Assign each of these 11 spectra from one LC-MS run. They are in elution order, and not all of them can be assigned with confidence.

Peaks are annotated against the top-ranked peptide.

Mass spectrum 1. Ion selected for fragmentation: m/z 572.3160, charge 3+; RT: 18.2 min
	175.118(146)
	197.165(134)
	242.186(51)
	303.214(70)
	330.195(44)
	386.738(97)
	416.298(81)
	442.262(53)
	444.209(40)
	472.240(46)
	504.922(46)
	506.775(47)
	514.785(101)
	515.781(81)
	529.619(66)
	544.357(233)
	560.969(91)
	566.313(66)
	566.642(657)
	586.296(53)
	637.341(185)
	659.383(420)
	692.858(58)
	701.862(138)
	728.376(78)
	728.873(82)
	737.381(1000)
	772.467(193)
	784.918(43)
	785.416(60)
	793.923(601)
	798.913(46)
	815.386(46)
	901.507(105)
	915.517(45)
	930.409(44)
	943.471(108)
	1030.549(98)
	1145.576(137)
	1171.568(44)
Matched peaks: {"175.118": "y1", "303.214": "y2", "416.298": "y3", "515.781": "y7++", "544.357": "y4", "566.313": "precursor-H2O+++", "566.642": "precursor-NH3+++", "586.296": "b9++", "1030.549": "y7", "1171.568": "b9"}
Rank 1: HHTVLPYHWQIKR, 0.90
Formula: C81H119N25O17
Calculated monoisotopic mass: 1713.9216 Da
Precursor mass error: +2.7 ppm
Matched intensity: 27%
Bond coverage: 5 of 12
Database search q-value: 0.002
Observed mass: 1713.926 Da

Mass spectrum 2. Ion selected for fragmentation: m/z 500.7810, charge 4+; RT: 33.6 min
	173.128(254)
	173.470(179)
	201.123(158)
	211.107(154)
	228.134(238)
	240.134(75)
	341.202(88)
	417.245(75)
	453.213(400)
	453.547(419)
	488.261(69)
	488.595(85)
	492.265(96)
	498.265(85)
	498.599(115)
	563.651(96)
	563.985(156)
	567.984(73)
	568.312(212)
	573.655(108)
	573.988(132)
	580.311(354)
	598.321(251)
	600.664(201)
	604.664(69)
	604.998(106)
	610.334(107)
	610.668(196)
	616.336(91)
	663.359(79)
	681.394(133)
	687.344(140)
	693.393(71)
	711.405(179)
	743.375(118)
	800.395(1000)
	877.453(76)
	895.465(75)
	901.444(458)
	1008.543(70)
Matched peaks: -
Rank 1: no peptide assigned
Observed mass: 1999.095 Da

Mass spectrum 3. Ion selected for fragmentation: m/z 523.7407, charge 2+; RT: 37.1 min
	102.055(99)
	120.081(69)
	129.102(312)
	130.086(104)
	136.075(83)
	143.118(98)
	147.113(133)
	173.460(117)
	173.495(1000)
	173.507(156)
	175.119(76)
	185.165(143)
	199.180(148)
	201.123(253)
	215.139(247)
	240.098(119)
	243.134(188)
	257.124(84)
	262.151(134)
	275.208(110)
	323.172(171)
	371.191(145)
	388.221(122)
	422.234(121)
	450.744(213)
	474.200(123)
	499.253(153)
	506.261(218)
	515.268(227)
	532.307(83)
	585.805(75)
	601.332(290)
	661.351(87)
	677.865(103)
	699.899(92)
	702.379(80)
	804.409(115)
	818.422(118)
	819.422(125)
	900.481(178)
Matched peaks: -
Rank 1: unknown
Observed mass: 1045.467 Da

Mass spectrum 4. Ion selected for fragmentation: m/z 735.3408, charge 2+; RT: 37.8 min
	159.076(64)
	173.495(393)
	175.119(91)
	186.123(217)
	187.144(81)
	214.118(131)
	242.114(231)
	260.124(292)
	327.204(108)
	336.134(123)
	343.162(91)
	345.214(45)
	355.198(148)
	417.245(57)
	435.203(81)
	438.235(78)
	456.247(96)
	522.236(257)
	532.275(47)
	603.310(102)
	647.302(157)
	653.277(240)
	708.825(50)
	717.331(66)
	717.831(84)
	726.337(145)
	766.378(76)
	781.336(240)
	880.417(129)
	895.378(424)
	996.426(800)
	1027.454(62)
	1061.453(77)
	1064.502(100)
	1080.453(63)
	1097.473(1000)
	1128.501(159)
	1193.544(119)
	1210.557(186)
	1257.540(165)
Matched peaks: {"159.076": "b2", "175.119": "y1", "242.114": "b3-H2O", "260.124": "b3", "336.134": "y2", "355.198": "b4-H2O", "435.203": "y3", "456.247": "b5-H2O", "522.236": "y4", "647.302": "y11-H2O++", "653.277": "y5", "726.337": "precursor-H2O++", "781.336": "y6", "895.378": "y7", "996.426": "y8", "1080.453": "y9-NH3", "1097.473": "y9", "1210.557": "y10"}
Rank 1: TGTLTTNQMSVC[Carboxymethyl]R, 0.99
Formula: C57H100N18O23S2
Calculated monoisotopic mass: 1468.6650 Da
Precursor mass error: +1.4 ppm
Matched intensity: 66%
Bond coverage: 11 of 12
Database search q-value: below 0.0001
Observed mass: 1468.667 Da

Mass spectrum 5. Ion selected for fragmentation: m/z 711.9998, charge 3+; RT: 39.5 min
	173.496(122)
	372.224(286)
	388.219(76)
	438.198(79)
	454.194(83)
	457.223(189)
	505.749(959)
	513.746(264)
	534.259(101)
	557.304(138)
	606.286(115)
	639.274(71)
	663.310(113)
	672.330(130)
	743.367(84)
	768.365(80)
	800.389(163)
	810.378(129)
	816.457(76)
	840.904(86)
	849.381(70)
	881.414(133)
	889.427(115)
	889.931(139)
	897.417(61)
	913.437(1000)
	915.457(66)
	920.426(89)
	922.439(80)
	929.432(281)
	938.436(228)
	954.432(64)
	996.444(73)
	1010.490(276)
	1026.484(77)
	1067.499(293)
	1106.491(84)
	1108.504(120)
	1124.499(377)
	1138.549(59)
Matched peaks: -
Rank 1: no reliable match
Observed mass: 2132.978 Da

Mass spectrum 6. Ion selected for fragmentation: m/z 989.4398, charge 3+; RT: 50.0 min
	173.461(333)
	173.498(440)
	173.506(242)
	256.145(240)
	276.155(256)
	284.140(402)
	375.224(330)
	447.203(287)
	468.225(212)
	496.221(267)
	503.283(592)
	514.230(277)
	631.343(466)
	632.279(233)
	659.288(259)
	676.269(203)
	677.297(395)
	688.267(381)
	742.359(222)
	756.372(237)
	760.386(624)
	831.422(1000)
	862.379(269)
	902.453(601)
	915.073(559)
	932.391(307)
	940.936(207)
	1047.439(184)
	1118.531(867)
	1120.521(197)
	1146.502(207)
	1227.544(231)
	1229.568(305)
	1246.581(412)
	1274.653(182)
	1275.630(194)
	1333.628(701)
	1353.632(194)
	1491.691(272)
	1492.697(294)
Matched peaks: {"256.145": "internal-PW-CO", "276.155": "y2", "284.140": "internal-PW", "375.224": "y3", "447.203": "internal-PWY", "496.221": "b4-H2O", "503.283": "y5", "514.230": "b4", "631.343": "y6", "632.279": "internal-PWYGQ", "659.288": "b5-H2O", "677.297": "b5", "760.386": "y7", "831.422": "y8", "862.379": "b7", "902.453": "y9", "1047.439": "b9", "1118.531": "y11", "1229.568": "y12-NH3", "1246.581": "y12", "1333.628": "y13", "1491.691": "y15", "1492.697": "y15 isotope"}
Rank 1: ETPWYGQGQDQGQGTSQESAAEQGAVEK, 0.99
Formula: C123H184N36O50
Calculated monoisotopic mass: 2965.2962 Da
Precursor mass error: +0.5 ppm
Matched intensity: 68%
Bond coverage: 15 of 27
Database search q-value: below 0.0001
Observed mass: 2965.298 Da

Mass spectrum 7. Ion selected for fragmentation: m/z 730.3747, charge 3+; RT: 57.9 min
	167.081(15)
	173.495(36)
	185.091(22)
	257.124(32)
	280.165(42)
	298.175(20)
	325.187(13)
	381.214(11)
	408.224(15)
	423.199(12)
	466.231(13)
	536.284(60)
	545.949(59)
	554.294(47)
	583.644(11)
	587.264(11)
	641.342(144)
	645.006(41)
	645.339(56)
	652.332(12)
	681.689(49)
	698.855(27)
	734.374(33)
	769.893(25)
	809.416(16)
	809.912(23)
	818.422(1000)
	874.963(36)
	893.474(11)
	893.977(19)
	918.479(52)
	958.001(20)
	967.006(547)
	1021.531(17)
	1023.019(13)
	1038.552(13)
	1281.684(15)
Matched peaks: {"167.081": "internal-PS-H2O", "185.091": "internal-PS", "257.124": "b3", "280.165": "internal-PSI-H2O", "298.175": "internal-PSI", "423.199": "b5-H2O", "536.284": "b6-H2O", "554.294": "b6", "587.264": "y5", "641.342": "y12++", "645.006": "y19+++", "645.339": "y19+++ isotope", "698.855": "y13++", "734.374": "y14++", "769.893": "y15++", "809.416": "y16-H2O++", "809.912": "y16-NH3++", "818.422": "y16++", "874.963": "y17++", "918.479": "y18++", "958.001": "y19-H2O++", "967.006": "y19++", "1021.531": "y9-NH3", "1038.552": "y9", "1281.684": "y12"}
Rank 1: GAQPSIPAADGSVPVVRPC[Carboxymethyl]PGR, 0.90
Formula: C93H153N29O30S
Calculated monoisotopic mass: 2188.1059 Da
Precursor mass error: -1.6 ppm
Matched intensity: 90%
Bond coverage: 10 of 21
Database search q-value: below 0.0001
Observed mass: 2188.102 Da

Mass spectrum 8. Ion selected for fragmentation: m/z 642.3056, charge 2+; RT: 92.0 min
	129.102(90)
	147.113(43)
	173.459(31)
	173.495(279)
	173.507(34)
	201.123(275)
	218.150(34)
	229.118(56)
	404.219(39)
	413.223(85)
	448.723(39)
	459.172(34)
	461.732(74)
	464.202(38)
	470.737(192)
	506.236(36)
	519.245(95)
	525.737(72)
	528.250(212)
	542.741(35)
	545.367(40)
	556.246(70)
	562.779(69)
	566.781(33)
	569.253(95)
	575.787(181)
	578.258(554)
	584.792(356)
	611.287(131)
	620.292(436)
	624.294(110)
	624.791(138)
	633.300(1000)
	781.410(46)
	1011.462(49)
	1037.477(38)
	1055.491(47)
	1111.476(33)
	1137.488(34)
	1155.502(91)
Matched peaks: -
Rank 1: no reliable match
Observed mass: 1282.597 Da

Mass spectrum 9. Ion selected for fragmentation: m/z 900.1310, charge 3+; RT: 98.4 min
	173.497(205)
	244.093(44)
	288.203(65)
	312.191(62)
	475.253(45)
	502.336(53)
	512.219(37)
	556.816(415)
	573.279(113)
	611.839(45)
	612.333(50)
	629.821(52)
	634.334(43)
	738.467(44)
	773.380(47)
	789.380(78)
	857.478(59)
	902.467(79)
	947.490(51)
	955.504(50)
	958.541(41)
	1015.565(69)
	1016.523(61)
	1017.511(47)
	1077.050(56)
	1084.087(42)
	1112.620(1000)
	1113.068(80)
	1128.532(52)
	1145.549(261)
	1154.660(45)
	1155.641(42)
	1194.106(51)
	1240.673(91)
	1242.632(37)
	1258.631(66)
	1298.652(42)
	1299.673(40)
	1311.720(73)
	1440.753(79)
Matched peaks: {"244.093": "internal-NE", "288.203": "y2", "312.191": "b3", "475.253": "b4", "502.336": "y4", "556.816": "y10++", "611.839": "y11-H2O++", "612.333": "y11-NH3++", "738.467": "y6", "789.380": "b7", "902.467": "b8", "955.504": "y17++", "958.541": "y8", "1015.565": "y9", "1016.523": "b9", "1077.050": "y19++", "1112.620": "y10", "1128.532": "b10-NH3", "1145.549": "b10", "1194.106": "y21++", "1240.673": "y11", "1258.631": "b11", "1311.720": "y12", "1440.753": "y13"}
Rank 1: TPLYANELNEIEAQPGGYHVLTLR, 0.98
Formula: C121H188N32O38
Calculated monoisotopic mass: 2697.3762 Da
Precursor mass error: -1.9 ppm
Matched intensity: 75%
Bond coverage: 16 of 23
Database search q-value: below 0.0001
Observed mass: 2697.371 Da

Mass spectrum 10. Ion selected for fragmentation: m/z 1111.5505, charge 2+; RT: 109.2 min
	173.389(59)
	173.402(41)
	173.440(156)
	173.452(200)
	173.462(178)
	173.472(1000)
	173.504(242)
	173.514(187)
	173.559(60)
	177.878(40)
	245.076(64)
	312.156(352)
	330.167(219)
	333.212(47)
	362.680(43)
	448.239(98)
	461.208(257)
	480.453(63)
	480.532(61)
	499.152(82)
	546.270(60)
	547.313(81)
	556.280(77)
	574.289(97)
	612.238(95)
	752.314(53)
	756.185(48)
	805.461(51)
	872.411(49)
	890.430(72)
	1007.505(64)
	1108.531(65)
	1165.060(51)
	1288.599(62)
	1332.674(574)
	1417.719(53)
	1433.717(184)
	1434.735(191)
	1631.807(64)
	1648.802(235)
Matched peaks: {"312.156": "b3-H2O", "330.167": "b3", "333.212": "y3", "448.239": "y4", "461.208": "b4", "547.313": "y5", "556.280": "b5-H2O", "574.289": "b5", "872.411": "b8-H2O", "890.430": "b8", "1007.505": "y9", "1332.674": "y12", "1433.717": "y13", "1631.807": "y15-NH3", "1648.802": "y15"}
Rank 1: DTLMISQTPEVTC[Carboxymethyl]VVVDVSK, 0.90
Formula: C94H160N22O35S2
Calculated monoisotopic mass: 2221.0858 Da
Precursor mass error: +0.3 ppm
Matched intensity: 44%
Bond coverage: 9 of 19
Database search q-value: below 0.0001
Observed mass: 2221.086 Da

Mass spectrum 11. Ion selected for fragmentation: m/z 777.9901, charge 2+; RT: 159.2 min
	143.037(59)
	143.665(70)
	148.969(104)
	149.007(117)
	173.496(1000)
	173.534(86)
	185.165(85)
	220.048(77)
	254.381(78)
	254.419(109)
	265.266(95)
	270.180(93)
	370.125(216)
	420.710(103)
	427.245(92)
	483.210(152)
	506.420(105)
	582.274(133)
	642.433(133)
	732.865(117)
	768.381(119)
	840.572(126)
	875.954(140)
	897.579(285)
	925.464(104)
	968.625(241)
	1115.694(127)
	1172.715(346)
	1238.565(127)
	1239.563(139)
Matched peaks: {"270.180": "b3", "642.433": "y6", "840.572": "y8", "897.579": "y9", "968.625": "y10", "1115.694": "y11", "1172.715": "y12"}
Rank 1: LGVIGFAGVVGLLLAR, 0.90
Formula: C74H127N19O17
Calculated monoisotopic mass: 1553.9657 Da
Precursor mass error: -0.1 ppm
Matched intensity: 28%
Bond coverage: 7 of 15
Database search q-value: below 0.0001
Observed mass: 1553.966 Da

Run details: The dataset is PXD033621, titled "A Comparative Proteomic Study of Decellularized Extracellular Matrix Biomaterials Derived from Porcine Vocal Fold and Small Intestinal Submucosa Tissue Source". The sample is from Sus scrofa. Vocal fold dECM made by NaCl lysis, nuclease and isopropanol washes, then cryomilling. Lysates run as a single stacking gel band, reduced with DTT, alkylated with iodoacetic acid, trypsin digested. Nano-LC C18 3 h gradient, Orbitrap Fusion, HCD top speed. Conditions of this sample: material: vocal fold; treatment: native (not decellularized). Digestion enzyme: trypsin. Instrument of acquisition: Orbitrap Fusion.